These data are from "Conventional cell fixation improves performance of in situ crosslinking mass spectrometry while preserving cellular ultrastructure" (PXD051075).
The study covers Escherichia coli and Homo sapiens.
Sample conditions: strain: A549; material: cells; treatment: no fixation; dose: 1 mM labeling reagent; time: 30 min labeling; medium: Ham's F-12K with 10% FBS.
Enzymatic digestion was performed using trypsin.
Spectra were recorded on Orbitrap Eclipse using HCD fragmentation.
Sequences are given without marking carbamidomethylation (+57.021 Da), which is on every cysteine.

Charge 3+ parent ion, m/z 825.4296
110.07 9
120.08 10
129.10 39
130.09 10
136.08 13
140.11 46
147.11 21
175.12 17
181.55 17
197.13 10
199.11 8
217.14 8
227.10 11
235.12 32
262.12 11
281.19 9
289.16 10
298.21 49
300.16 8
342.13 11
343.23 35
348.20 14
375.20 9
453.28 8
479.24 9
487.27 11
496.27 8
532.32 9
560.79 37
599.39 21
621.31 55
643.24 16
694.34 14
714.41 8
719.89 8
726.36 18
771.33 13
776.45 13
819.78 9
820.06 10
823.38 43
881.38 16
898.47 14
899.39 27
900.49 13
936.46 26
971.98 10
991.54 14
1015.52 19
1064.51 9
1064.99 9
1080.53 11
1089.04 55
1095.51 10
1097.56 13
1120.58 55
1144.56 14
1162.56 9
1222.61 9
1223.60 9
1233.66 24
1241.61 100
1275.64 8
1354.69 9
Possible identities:
* IK(prop)PHLMSQELPEDWDKQPVK: 90%
Modified residues: propionylation on K2
Calculated mass: 2473.2675 Da
Precursor error: -0.2 ppm
Backbone bonds with an ion: 13 of 19
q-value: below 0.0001
Source protein: Protein disulfide-isomerase (P4HB, P07237)
Taxon: Homo sapiens
Residues the ladder does not order: I1-K2, P3-H4, L5-M6, S7-Q8, K16-Q17, P18-V19
Marked peaks: 1241.61 [y10], 1120.58 [b9], 621.31 [y10++], 1089.04 [y18++], 298.21 [b2], 129.10 [y1-H2O], 560.79 [b9++], 343.23 [y3], 235.12 [PH internal], 1233.66 [b10], 599.39 [y5], 147.11 [y1], 1015.52 [y8], 726.36 [y18+++], 643.24 [PEDWD internal], 1144.56 [y9], 348.20 [PHL internal], 694.34 [PHLMSQ internal], 991.54 [b8], 776.45 [b6], 771.33 [PEDWDK internal], 900.49 [y7], 487.27 [b8-H2O++], 342.13 [PED internal], 1080.53 [y18-NH3++], 227.10 [PE internal], 197.13 [PV internal], 971.98 [y16++], 130.09 [y1-NH3], 1223.60 [y10-H2O], 479.24 [PHLM internal], 1354.69 [y11], 110.07 [imm(H)], 532.32 [b4], 281.19 [b2-NH3], 496.27 [b8++], 199.11 [PE-CO internal], 714.41 [y6], 453.28 [y4-H2O]